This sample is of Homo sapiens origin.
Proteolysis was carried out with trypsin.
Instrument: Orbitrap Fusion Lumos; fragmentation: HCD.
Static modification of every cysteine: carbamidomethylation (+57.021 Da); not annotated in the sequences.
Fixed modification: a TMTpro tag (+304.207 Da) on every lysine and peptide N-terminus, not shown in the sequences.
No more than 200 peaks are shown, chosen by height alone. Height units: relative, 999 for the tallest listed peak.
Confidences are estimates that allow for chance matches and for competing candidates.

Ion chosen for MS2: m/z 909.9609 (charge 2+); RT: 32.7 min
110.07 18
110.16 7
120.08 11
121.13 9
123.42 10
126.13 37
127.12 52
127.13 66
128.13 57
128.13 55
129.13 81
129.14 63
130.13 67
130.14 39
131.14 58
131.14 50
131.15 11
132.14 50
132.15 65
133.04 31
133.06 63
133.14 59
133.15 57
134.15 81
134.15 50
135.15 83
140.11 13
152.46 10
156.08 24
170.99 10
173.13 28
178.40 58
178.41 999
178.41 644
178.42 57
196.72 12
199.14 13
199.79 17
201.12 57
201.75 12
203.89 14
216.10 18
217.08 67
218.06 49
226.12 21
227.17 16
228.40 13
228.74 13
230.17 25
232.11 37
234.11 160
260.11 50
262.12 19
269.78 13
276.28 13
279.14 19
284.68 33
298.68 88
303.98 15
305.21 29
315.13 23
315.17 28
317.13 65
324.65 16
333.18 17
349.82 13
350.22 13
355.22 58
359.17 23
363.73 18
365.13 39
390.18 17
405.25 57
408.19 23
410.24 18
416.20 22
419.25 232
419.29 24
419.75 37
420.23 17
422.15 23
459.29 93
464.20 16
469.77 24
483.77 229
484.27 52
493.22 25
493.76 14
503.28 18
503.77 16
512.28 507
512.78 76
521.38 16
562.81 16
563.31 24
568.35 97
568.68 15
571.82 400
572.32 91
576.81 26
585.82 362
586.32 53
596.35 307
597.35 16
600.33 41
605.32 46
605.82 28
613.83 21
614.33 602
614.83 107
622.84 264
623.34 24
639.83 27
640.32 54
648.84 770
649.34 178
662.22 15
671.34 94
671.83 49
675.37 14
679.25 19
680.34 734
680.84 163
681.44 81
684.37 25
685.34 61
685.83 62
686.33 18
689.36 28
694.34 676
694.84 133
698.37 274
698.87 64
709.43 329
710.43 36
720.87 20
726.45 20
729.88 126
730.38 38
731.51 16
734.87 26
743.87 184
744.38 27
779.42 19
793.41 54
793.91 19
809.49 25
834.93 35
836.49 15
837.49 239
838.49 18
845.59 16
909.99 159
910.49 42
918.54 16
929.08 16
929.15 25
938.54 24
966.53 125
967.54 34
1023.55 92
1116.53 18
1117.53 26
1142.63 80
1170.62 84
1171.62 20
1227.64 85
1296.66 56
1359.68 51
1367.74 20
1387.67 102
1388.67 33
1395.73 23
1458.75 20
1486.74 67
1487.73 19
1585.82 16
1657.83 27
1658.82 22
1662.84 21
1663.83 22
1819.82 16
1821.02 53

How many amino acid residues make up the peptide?
14 amino acid residues.

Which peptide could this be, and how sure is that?
1. PGHLQEGFGCVVTN (99%)

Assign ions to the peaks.
694.34 b(10)(2+) | 614.33 b(9)(2+) | 512.28 b(7)(2+) | 585.82 b(8)(2+) | 709.43 b(4) | 596.35 b(3) | 837.49 b(5) | 743.87 b(11)(2+) | 234.11 y(2) | 694.84 b(10)(2+) iso1 | 966.53 b(6) | 614.83 b(9)(2+) iso1 | 1387.67 b(10) | 568.35 a(3) | 459.29 b(2) | 1023.55 b(7) | 1227.64 b(9) | 1170.62 b(8) | 135.15 reporter | 129.13 reporter | 681.44 a(4) | 134.15 reporter | 1142.63 a(8) | 512.78 b(7)(2+) iso1 | 130.13 reporter | 1486.74 b(11) | 217.08 y(2)-17 | 127.13 reporter | 132.15 reporter | 317.13 internal GCV | 129.14 reporter | 685.83 b(10)-17(2+) | 685.34 b(10)-18(2+) | 133.14 reporter | 131.14 reporter | 128.13 reporter | 133.15 reporter | 201.12 internal VT | 128.13 reporter | 793.41 b(12)(2+) | 586.32 b(8)(2+) iso1 | 127.12 reporter | 1359.68 a(10) | 131.14 reporter | 132.14 reporter | 134.15 reporter | 260.11 internal CV | 218.06 internal GC | 605.32 b(9)-18(2+) | 130.14 reporter | 365.13 internal FGC | 126.13 reporter | 232.11 internal CV-28 | 710.43 b(4) iso1 | 834.93 b(13)-18(2+) | 967.54 b(6) iso1 | 1388.67 b(10) iso1 | 133.04 immonium C(cam) | 305.21 whole tag | 315.17 y(3)-18 | 173.13 internal VT-28 | 744.38 b(11)(2+) iso1 | 576.81 b(8)-18(2+) | 734.87 b(11)-18(2+) | 809.49 a(5) | 938.54 a(6) | 422.15 internal GFGC | 359.17 internal CVV | 315.13 internal QEG | 416.20 internal GCVV | 1171.62 b(8) iso1 | 1458.75 a(11) | 793.91 b(12)(2+) iso1 | 262.12 internal GFG | 1487.73 b(11) iso1 | 686.33 b(10)-17(2+) iso1 | 110.07 immonium H | 503.28 b(7)-18(2+) | 838.49 b(5) iso1 | 216.10 y(2)-18 | 333.18 y(3) | 503.77 b(7)-17(2+) | 464.20 internal FGCV | 597.35 b(3) iso1 | 1585.82 b(12) | 199.14 internal VV | 131.15 reporter | 120.08 immonium F